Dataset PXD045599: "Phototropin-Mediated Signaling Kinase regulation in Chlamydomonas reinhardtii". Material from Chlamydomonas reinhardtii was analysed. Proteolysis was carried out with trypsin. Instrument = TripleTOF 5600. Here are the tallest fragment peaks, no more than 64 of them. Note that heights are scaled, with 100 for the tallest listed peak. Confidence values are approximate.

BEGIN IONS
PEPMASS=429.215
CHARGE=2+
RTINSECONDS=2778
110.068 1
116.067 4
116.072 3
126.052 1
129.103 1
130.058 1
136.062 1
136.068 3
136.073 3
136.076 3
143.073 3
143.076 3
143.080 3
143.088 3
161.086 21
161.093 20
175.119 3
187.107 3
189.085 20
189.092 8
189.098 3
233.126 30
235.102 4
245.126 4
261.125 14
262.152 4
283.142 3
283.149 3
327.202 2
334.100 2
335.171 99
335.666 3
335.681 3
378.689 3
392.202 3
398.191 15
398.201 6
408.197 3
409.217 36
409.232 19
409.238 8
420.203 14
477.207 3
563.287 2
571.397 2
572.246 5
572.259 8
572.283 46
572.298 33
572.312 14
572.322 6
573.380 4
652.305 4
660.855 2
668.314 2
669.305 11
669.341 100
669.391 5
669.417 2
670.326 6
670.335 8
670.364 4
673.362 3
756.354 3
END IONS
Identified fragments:
  175.119 y1
  262.152 y2
  409.217 y3
  572.283 y4
  669.341 y5
  335.171 y5 2+
  756.354 y6
  378.689 y6 2+
  189.085 b2
  245.126 y2-NH3
  652.305 y5-NH3
  161.093 a2
  420.203 p-H2O 2+
  233.126 internal PY-CO
  261.125 internal PY
  136.076 imm(Y)
Proposed peptide: TSPYFSR (prob. 0.99)
Modifications: none
Protein: Large ribosomal subunit protein uL18 C-terminal eukaryotes domain-containing protein (CHLRE_14g621450v5, A8HP55)
Species: Chlamydomonas reinhardtii
Precursor neutral mass: 856.415 Da
Order taken from the database: none